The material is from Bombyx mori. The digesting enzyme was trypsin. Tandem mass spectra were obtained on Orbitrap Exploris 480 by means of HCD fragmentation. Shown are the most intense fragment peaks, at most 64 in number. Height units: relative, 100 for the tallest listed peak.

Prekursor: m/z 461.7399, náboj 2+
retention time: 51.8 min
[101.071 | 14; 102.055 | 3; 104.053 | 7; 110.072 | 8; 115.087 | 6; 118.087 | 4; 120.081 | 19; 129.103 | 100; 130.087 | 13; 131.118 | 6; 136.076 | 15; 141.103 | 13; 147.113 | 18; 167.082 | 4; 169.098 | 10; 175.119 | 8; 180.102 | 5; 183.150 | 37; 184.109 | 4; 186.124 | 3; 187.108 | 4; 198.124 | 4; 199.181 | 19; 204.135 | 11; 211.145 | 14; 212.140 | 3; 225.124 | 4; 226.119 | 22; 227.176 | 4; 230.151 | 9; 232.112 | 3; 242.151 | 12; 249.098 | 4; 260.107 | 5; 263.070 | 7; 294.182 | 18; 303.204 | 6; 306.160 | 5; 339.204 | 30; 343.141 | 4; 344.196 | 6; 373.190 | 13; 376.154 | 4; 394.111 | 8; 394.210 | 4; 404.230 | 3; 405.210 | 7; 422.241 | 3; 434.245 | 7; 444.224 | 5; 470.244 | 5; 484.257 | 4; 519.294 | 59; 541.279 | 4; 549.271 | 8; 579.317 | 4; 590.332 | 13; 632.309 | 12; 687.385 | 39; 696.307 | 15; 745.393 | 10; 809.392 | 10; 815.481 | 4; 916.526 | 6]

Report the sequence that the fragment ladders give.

Taking the precursor at m/z 461.7399 with its charge of 2+, we get a neutral mass of 921.465 Da.

y series, C-terminal residue first, counted from water plus a proton (19.018):
y1 147.113: +128.095 = K
y2 204.135: +57.022 = G
y3 303.204: +99.069 = V
y4 434.245: +131.041 = M
y5 549.271: +115.026 = D
y6 696.307: +147.036 = M(+15.99)
y7 809.392: +113.085 = L/I
Step from the final y ion to the whole peptide (MH+): 113.08 = L/I

So the match is ILM(+15.99)DMVGK, and its mass works out to 921.466 Da. The mass differences alone cannot distinguish L from I.

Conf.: confident
Peak annotations: 129.10 [y1-H2O]; 199.18 [a2]; 147.11 [y1]; 696.31 [y6]; 130.09 [y1-NH3]; 632.31 [y6-CH4SO]; 204.14 [y2]; 745.39 [y7-CH4SO]; 809.39 [y7]; 549.27 [y5]; 434.25 [y4]; 104.05 [Imm-M]; 303.20 [y3]; 227.18 [b2]; 187.11 [y2-NH3]; 186.12 [y2-H2O]